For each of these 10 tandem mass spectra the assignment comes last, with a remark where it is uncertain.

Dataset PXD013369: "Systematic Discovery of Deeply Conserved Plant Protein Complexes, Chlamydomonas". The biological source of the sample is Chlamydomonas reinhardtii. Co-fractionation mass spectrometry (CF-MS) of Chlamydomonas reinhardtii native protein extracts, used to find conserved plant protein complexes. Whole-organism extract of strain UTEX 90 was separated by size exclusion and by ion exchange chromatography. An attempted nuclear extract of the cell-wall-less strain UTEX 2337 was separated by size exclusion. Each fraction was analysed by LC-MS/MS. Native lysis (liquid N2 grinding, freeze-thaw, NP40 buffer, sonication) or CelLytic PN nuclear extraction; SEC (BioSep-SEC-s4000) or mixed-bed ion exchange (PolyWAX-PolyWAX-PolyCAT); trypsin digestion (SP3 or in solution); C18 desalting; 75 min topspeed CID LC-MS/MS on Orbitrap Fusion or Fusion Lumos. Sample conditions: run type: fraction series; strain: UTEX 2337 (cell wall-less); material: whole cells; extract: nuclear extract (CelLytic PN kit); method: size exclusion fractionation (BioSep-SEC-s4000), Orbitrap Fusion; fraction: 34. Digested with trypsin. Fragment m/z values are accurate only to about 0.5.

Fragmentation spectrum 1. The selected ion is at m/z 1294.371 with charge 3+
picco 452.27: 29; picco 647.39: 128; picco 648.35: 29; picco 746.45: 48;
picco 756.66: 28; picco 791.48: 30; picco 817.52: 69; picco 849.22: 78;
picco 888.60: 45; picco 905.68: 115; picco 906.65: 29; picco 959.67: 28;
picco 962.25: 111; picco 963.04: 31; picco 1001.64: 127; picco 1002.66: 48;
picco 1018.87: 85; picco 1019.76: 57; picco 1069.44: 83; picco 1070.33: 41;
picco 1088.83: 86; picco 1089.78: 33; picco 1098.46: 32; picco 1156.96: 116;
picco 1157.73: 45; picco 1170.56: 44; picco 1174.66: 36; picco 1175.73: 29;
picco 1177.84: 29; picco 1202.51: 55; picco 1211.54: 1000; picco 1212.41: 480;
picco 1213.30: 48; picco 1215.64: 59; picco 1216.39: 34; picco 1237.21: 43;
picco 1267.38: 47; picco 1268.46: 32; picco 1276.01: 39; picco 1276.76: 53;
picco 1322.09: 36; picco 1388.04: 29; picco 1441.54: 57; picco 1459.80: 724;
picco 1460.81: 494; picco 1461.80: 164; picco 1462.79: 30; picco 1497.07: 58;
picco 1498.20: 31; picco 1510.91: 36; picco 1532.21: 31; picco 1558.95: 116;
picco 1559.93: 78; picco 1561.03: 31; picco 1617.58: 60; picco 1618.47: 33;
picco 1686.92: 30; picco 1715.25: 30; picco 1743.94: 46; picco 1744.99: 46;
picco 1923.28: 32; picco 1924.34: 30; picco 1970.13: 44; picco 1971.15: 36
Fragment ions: [(647.39, "y5"), (746.45, "y6"), (817.52, "y7"), (959.67, "y9"), (1174.66, "y11"), (1459.80, "y14"), (1558.95, "y15"), (1686.92, "y16"), (1743.94, "y17"), (1715.25, "y33++"), (452.27, "b5"), (791.48, "b9"), (1001.64, "b11"), (1510.91, "b16"), (905.68, "b18++"), (1923.28, "b19"), (962.25, "b19++"), (1018.87, "b20++"), (1069.44, "b21++"), (1211.54, "b24++"), (1617.58, "b33++"), (1088.83, "b22-H2O++"), (648.35, "y5 iso1"), (1002.66, "b11 iso1"), (1175.73, "y11 iso1"), (1460.81, "y14 iso1"), (1559.93, "y15 iso1"), (1744.99, "y17 iso1"), (1924.34, "b19 iso1")]
Peptide candidates:
1. LPAAVPGGQPIPEGLLWLLLTGQVPTSSQAAAVTEELR with an M+1 precursor (prob. 0.90)
Modified residues: none
Calculated monoisotopic mass: 3879.1146 Da
Measured neutral mass: 3880.091 Da (M+1 peak)

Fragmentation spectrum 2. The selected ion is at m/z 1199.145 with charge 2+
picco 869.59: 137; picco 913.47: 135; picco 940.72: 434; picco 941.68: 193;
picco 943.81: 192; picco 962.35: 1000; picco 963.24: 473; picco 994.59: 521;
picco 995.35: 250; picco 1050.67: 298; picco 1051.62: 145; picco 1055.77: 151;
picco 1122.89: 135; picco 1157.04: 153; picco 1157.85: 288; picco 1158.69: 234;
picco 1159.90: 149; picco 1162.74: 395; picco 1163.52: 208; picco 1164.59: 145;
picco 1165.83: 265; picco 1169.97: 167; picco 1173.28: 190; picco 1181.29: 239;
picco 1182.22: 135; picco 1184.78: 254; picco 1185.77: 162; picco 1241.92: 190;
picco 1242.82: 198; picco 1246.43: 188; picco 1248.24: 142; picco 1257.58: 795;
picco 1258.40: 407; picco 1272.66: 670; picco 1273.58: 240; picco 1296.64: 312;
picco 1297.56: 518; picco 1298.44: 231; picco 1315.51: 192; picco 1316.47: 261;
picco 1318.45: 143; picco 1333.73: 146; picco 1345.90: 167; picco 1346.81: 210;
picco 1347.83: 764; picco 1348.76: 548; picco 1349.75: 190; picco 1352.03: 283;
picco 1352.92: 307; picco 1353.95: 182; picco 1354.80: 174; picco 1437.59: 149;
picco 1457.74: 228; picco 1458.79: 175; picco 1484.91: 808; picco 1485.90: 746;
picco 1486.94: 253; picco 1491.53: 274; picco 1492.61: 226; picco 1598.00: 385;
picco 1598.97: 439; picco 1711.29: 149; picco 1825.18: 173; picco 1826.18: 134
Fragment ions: [(869.59, "y9"), (940.72, "y10"), (1055.77, "y11"), (1184.78, "y12"), (1347.83, "y13"), (1484.91, "y14"), (1598.00, "y15"), (1825.18, "y17"), (1050.67, "b10"), (1457.74, "b13"), (913.47, "b9 or y17++"), (941.68, "y10 iso1"), (1051.62, "b10 iso1"), (1185.77, "y12 iso1"), (1348.76, "y13 iso1"), (1458.79, "b13 iso1"), (1485.90, "y14 iso1"), (1598.97, "y15 iso1"), (1826.18, "y17 iso1")]
Peptide candidates:
1. PGGYVVNLLHYEDAAALAAAILR (prob. 0.99)
Modified residues: none
Calculated monoisotopic mass: 2396.2852 Da
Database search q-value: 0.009
Measured neutral mass: 2396.275 Da

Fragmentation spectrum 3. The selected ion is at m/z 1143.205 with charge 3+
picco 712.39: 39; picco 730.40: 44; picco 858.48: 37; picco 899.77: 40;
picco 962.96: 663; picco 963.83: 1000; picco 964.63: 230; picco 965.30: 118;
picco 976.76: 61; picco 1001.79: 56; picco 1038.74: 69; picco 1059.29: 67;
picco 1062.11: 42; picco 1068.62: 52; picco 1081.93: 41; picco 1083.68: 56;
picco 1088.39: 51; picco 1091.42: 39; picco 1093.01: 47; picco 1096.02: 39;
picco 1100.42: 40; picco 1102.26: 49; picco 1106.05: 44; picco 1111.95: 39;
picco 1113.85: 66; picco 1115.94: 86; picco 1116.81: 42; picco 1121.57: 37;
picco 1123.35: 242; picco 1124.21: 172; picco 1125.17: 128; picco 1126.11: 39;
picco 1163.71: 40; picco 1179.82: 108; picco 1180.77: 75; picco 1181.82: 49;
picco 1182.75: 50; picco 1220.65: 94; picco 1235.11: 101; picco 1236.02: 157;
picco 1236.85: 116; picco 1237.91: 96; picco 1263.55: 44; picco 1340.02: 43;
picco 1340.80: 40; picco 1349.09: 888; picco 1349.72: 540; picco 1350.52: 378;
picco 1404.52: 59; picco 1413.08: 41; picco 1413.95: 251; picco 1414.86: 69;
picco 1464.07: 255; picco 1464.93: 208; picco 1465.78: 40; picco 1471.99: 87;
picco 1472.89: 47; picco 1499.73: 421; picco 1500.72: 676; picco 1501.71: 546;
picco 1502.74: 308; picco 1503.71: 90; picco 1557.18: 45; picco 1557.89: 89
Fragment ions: [(858.48, "y8"), (1123.35, "y22++"), (1179.82, "y23++"), (1236.02, "y24++"), (1349.09, "y26++"), (1464.07, "y28++"), (730.40, "b6"), (1068.62, "b9"), (962.96, "b18++"), (712.39, "b6-H2O"), (1163.71, "b10-H2O"), (1220.65, "b11-H2O")]
Peptide candidates:
1. LAEWTEPQLLGADWGLSGEQMAALAAMEDGHK with an M+2 precursor (prob. 0.80)
2. LAEWTEPQLLGADWGLSGEQ(deam)MAALAAMEDGHK with an M+1 precursor (prob. 0.05)
Measured neutral mass: 3426.593 Da (M+2 peak)

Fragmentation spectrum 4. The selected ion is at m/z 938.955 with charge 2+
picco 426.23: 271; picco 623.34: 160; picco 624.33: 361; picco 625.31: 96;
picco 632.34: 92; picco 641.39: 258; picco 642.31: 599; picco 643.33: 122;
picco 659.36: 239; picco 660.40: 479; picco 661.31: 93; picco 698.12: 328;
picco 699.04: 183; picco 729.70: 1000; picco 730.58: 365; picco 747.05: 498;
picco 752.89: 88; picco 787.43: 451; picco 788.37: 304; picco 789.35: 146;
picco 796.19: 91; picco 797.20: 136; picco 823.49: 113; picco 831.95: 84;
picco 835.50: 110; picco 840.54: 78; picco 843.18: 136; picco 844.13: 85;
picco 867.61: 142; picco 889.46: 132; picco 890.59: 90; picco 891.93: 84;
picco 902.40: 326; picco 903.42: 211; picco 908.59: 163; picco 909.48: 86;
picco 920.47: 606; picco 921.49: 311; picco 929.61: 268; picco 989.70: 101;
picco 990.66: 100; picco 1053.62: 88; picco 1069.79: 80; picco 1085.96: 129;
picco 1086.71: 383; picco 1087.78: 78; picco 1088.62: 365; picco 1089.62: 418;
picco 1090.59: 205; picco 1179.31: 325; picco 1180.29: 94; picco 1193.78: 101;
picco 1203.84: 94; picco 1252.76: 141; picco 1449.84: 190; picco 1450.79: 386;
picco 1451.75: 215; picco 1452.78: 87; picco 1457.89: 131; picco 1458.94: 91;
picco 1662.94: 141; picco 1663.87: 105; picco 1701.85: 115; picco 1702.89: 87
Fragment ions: no assignments
Peptide candidates: not identified
Measured neutral mass: 1875.895 Da

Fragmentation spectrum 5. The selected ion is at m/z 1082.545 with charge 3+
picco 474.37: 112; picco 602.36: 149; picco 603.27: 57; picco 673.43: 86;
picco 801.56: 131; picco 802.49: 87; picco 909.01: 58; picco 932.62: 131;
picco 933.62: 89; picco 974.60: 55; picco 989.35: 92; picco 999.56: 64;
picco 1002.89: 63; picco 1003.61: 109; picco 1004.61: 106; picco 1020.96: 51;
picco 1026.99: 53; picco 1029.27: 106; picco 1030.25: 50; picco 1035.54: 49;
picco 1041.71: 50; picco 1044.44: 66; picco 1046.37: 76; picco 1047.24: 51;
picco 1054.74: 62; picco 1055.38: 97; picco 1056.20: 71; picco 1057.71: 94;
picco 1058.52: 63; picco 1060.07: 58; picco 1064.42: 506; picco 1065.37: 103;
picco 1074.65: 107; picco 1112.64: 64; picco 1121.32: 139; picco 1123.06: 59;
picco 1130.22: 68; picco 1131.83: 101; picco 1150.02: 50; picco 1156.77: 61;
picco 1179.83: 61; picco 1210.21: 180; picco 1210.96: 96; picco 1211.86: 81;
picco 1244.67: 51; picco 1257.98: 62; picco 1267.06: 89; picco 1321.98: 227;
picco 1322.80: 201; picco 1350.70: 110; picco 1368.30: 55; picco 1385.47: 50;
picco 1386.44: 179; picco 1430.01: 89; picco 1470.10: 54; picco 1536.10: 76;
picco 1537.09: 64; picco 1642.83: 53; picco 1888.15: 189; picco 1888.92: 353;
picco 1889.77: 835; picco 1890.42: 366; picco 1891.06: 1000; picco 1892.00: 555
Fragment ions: [(474.37, "y4"), (602.36, "y6"), (673.43, "y7"), (801.56, "y8"), (932.62, "y9"), (1003.61, "y10"), (1074.65, "y11"), (1244.67, "y13"), (1179.83, "y23++"), (1642.83, "b15"), (1029.27, "b20++"), (1121.32, "b22++"), (1156.77, "b23++"), (1321.98, "b26++"), (1057.71, "y11-NH3"), (603.27, "y6 iso1"), (802.49, "y8 iso1"), (933.62, "y9 iso1"), (1058.52, "y11-NH3 iso1")]
Peptide candidates:
1. TLEAEGIATSLYM(ox)VFSAAQGIAAMQAGASVIR with an M+2 precursor (prob. 0.80)
2. TLEAEGIATSLYM(ox)VFSAAQ(deam)GIAAMQAGASVIR with an M+1 precursor (prob. 0.05)
Measured neutral mass: 3244.613 Da (M+2 peak)

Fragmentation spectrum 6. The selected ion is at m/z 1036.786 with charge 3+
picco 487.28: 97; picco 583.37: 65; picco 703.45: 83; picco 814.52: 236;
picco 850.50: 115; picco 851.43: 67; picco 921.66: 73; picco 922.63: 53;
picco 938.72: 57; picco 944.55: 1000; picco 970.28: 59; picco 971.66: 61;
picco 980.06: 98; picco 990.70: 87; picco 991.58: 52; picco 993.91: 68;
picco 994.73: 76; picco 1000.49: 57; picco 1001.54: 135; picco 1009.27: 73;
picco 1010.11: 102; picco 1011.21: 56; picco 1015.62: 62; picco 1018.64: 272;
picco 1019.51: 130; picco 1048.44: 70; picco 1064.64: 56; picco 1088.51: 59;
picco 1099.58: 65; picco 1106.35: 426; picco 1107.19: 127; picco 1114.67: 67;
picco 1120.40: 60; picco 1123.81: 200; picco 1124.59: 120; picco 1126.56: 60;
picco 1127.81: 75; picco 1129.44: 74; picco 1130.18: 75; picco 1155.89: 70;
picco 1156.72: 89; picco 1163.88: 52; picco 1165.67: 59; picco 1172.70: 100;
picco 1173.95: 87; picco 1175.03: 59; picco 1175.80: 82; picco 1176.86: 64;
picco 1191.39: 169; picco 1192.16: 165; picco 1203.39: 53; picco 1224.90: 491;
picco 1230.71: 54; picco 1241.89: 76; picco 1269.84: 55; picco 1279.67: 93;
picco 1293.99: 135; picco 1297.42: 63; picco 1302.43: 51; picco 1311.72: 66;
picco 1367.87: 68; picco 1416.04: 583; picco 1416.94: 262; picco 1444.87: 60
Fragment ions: [(487.28, "y4"), (703.45, "y6"), (850.50, "y7"), (921.66, "y8"), (1165.67, "y10"), (583.37, "y10++"), (1279.67, "y12"), (1191.39, "y22++"), (1293.99, "y24++"), (1416.04, "y26++"), (944.55, "y26+++"), (990.70, "y18-H2O++"), (851.43, "y7 iso1"), (922.63, "y8 iso1")]
Peptide candidates:
1. NYPFGFASEPAHSEMYGGPFAFSEPQSR with an M+1 precursor (prob. 0.85)
Modified residues: none
Calculated monoisotopic mass: 3106.3556 Da
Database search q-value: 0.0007
Measured neutral mass: 3107.336 Da (M+1 peak)

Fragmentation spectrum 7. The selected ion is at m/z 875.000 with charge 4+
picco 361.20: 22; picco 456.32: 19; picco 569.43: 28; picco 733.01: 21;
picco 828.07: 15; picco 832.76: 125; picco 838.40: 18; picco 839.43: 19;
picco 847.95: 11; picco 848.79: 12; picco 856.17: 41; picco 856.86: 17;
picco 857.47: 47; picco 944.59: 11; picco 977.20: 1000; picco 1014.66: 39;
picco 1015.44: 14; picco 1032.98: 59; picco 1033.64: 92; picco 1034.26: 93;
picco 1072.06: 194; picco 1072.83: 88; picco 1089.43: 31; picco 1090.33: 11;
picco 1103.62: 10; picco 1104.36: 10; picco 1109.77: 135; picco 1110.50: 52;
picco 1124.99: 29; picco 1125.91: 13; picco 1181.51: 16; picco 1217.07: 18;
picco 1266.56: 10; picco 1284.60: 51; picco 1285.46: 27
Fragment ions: [(361.20, "y2"), (1032.98, "y18++"), (1089.43, "y19++"), (1124.99, "y20++"), (1014.66, "y28+++"), (1033.64, "y29+++"), (1072.06, "y30+++"), (1109.77, "y31+++"), (569.43, "b6")]
Peptide candidates:
1. AVIDGLPADIVALALPLDLDKIVSAGLIRPDWR with an M+1 precursor (prob. 0.90)
Modified residues: none
Calculated monoisotopic mass: 3494.9865 Da
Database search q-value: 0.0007
Measured neutral mass: 3495.971 Da (M+1 peak)

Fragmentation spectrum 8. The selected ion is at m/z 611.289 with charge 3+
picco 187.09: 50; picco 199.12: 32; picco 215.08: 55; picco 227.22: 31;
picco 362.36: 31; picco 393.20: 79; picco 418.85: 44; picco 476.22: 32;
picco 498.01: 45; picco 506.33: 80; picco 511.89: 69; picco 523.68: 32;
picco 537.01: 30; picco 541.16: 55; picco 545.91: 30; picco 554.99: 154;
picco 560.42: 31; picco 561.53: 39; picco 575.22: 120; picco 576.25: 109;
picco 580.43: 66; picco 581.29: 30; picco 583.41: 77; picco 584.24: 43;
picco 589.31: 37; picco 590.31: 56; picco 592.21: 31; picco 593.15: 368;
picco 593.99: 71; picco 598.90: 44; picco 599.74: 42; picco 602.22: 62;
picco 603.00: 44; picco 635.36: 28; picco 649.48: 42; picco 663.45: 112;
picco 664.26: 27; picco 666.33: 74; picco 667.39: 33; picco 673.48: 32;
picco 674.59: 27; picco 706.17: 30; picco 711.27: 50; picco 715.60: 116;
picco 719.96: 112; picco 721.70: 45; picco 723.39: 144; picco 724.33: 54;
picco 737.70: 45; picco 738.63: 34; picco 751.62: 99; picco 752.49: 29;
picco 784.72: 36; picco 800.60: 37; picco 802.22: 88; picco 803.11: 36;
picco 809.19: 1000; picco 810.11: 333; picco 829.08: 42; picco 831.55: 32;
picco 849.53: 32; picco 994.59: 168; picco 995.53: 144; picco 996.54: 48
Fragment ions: [(393.20, "y3"), (506.33, "y4"), (666.33, "y5"), (723.39, "y6"), (751.62, "y13++"), (809.19, "y14++"), (215.08, "b2"), (554.99, "b10++"), (583.41, "b11++"), (663.45, "b12++"), (719.96, "b13++"), (829.08, "b15++"), (187.09, "a2"), (667.39, "y5 iso1"), (724.33, "y6 iso1")]
Peptide candidates:
1. DVDGFHPLNIGC(cam)LAM(ox)R with an M+1 precursor (prob. 0.99)
Modified residues: carbamidomethylation on C12 and oxidation on M15
Calculated monoisotopic mass: 1829.8553 Da
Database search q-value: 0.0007
Measured neutral mass: 1830.845 Da (M+1 peak)

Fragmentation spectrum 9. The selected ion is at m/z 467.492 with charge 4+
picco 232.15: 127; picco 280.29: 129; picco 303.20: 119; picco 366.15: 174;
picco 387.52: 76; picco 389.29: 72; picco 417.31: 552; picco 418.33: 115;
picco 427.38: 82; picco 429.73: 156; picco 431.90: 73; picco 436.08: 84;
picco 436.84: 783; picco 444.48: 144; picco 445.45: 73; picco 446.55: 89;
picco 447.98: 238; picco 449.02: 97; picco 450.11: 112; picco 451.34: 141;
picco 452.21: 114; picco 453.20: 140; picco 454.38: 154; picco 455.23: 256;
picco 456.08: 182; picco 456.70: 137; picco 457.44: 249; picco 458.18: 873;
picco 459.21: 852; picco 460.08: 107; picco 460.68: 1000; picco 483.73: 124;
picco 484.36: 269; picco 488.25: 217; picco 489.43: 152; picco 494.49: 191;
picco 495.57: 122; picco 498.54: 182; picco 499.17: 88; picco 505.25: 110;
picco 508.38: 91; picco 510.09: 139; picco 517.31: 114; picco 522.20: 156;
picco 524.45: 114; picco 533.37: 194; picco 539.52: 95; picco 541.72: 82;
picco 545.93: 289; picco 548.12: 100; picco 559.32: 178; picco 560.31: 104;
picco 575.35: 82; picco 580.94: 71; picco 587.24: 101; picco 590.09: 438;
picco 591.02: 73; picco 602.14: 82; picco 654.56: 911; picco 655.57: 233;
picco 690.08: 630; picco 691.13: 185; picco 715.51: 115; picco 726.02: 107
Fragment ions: [(232.15, "y2"), (303.20, "y3"), (417.31, "y4"), (488.25, "y5"), (559.32, "y6"), (533.37, "b10++"), (590.09, "b11++"), (654.56, "b12++"), (436.84, "b12+++"), (690.08, "b13++"), (460.68, "b13+++"), (580.94, "b11-H2O++"), (418.33, "y4 iso1")]
Peptide candidates:
1. AAREPAREPSLEAANAGR with an M+1 precursor (prob. 0.99)
Modified residues: none
Calculated monoisotopic mass: 1864.9504 Da
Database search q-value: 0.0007
Measured neutral mass: 1865.939 Da (M+1 peak)

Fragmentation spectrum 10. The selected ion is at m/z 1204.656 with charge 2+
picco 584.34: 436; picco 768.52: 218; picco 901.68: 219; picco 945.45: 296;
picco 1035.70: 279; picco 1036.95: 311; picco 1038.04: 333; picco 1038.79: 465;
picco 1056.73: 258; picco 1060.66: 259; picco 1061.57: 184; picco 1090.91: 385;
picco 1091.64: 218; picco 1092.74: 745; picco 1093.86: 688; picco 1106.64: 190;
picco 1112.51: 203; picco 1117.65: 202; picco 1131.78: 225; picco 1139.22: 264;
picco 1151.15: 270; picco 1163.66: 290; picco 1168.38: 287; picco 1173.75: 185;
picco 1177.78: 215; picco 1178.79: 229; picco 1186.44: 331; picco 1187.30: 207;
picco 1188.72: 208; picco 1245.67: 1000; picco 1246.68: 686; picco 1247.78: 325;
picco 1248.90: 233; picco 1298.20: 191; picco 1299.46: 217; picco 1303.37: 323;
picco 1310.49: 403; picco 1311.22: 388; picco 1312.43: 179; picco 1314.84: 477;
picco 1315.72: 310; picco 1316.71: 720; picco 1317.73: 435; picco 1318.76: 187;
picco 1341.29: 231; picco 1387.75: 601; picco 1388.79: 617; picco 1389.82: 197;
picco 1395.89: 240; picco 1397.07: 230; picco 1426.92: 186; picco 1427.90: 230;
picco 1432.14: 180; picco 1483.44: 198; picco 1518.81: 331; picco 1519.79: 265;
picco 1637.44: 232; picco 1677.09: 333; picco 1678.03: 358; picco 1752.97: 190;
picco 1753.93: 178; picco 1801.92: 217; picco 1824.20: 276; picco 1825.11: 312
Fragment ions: [(584.34, "y6"), (768.52, "y8"), (1035.70, "y11"), (1092.74, "y12"), (1395.89, "y15"), (1677.09, "y18"), (1824.20, "b20"), (1131.78, "a12"), (1397.07, "y15 iso1"), (1678.03, "y18 iso1"), (1825.11, "b20 iso1")]
Peptide candidates:
1. AFAAVGVDPAIM(ox)GVGPAVAIPAAVAR with an M+1 precursor (prob. 0.75)
Measured neutral mass: 2407.297 Da (M+1 peak)